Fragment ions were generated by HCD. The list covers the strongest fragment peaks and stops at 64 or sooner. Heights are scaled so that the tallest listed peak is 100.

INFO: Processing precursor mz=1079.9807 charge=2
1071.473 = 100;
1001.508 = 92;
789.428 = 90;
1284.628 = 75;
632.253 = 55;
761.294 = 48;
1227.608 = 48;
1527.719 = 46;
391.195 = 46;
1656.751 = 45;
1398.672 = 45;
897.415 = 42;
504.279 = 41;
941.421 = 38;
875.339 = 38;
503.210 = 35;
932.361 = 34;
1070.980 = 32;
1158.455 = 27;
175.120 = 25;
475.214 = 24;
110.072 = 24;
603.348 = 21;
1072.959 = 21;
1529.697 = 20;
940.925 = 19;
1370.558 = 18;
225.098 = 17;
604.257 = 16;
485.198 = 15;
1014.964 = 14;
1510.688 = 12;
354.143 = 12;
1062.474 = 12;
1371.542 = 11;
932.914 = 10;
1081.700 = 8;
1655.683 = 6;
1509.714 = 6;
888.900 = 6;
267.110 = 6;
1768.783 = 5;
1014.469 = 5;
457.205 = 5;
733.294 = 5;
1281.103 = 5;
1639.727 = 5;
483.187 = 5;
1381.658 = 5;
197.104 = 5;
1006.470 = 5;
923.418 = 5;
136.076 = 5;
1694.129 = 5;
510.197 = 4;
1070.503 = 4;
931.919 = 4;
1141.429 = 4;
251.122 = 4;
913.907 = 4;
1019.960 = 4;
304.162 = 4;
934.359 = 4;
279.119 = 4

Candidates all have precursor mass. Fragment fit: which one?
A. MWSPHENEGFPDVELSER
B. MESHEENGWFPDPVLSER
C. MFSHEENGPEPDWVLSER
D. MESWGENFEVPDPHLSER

Select C (MFSHEENGPEPDWVLSER). Looking at matched b and y ions, we get 7 for A, 8 for B, 24 for C and 7 for D.

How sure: 0.99
Peak labels: y(1) at 175.120; y(2) at 304.162; y(3) at 391.195; y(4) at 504.279; y(5) at 603.348; y(6) at 789.428; y(8) at 1001.508; y(10) at 1227.608; y(11) at 1284.628; y(12) at 1398.672; y(13) at 1527.719; y(14) at 1656.751; y(15)++ at 897.415; y(16)++ at 940.925; y(17)++ at 1014.469; b(2) at 279.119; b(4) at 503.210; b(5) at 632.253; b(6) at 761.294; b(7) at 875.339; b(8) at 932.361; b(10) at 1158.455; b(14) at 1655.683; b(15) at 1768.783; y(12)-NH3 at 1381.658; y(13)-H2O at 1509.714; y(13)-NH3 at 1510.688; y(14)-NH3 at 1639.727; y(15)-NH3++ at 888.900; y(16)-H2O++ at 931.919; b(4)-H2O at 485.198; b(10)-NH3 at 1141.429; a(2) at 251.122; a(4) at 475.214; a(5) at 604.257; precursor-H2O++ at 1070.980; precursor-NH3++ at 1071.473; internal-SH-CO at 197.104; internal-SH at 225.098; internal-HE at 267.110; internal-SHE at 354.143; internal-SHEE at 483.187; internal-HEEN at 510.197; imm(H) at 110.072; y(16)++ isotope at 941.421